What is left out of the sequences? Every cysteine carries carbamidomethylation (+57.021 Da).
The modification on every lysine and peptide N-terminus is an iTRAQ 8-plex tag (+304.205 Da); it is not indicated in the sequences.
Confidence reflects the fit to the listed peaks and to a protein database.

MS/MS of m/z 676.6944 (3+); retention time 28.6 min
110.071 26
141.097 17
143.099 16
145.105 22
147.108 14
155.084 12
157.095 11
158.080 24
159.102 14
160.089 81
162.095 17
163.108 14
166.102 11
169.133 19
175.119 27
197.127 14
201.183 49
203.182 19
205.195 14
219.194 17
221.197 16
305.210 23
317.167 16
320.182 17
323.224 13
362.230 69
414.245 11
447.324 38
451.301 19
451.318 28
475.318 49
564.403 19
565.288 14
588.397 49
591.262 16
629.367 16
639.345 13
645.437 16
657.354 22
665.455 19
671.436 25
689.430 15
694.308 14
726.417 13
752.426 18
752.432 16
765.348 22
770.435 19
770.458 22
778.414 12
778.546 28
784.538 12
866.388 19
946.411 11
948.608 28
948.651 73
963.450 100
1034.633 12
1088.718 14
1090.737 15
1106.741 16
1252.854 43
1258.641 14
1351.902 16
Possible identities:
  HGGTIPVVPTAEFQDR [fairly high]
Chemical formula: C83[13C]7H142N25[15N]O27; Calculated mass: 2027.0743 Da; Precursor error: -6.4 ppm; Matched intensity: 23%; Cleavages seen: 7 of 15; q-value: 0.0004; Neutral mass: 2027.061 Da
Ions assigned: 110.071 is imm(H), 175.119 is y1, 305.210 is tag ion, 320.182 is b4-H2O 2+, 639.345 is b4-H2O, 657.354 is b4, 694.308 is y5, 752.432 is b5-H2O, 765.348 is y6, 770.435 is b5, 866.388 is y7, 946.411 is y8-NH3, 963.450 is y8, 1258.641 is y11

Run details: The sample was sourced from Mus musculus. The sample: material: cultured fibroblast cells; time: 24 h treatment; medium: DMEM with 10% fetal bovine serum; mixed in run: normal NIH-3T3 and Ras-transformed NIH-3T3 cells treated with vehicle (DMSO), geldanamycin, PU-H71 or pochoxime A. Digest: trypsin. Acquisition was done on TripleTOF 5600.